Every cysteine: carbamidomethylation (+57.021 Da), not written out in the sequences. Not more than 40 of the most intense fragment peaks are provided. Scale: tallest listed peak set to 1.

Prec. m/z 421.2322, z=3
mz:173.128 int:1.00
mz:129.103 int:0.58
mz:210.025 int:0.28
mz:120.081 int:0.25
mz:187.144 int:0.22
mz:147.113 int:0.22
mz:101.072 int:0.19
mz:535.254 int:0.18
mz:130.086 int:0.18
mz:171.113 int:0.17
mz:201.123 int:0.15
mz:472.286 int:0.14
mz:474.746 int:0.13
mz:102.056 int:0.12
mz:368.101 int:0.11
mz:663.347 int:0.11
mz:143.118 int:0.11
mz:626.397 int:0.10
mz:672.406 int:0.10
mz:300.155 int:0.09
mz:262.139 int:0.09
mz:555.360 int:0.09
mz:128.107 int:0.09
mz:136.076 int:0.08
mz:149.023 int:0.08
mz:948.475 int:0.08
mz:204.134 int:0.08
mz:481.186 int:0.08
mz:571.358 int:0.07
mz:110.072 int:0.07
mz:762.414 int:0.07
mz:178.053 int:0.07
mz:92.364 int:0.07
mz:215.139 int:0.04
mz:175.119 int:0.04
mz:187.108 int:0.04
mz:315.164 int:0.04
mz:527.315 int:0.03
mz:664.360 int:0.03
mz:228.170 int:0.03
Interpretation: TVLGEVKLCDK (secure, 99%)
Modified residues: only the fixed ones
Elemental formula: C54H96N14O18S
Calculated mass: 1260.6748 Da
Mass error: -0.0 ppm
Share of listed intensity explained: 53%
Bond coverage: 7 of 10
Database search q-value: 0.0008
Precursor neutral mass: 1260.675 Da
Identified fragments:
| m/z | ion |
|---|---|
| 147.113 | y1 |
| 262.139 | y2 |
| 535.254 | y4 |
| 663.347 | y5 |
| 762.414 | y6 |
| 948.475 | y8 |
| 474.746 | y8^2 |
| 201.123 | b2 |
| 129.103 | y1-H2O |
| 130.086 | y1-NH3 |
| 173.128 | a2 |
| 300.155 | internal LGE |
| 102.056 | immonium E |

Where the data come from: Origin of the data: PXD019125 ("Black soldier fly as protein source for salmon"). Source organism: Salmo salar. Sample conditions: material: skin mucus; time: 7 weeks of feeding. Peptides were generated by digestion with trypsin. Fragmentation: HCD; instrument: Q Exactive.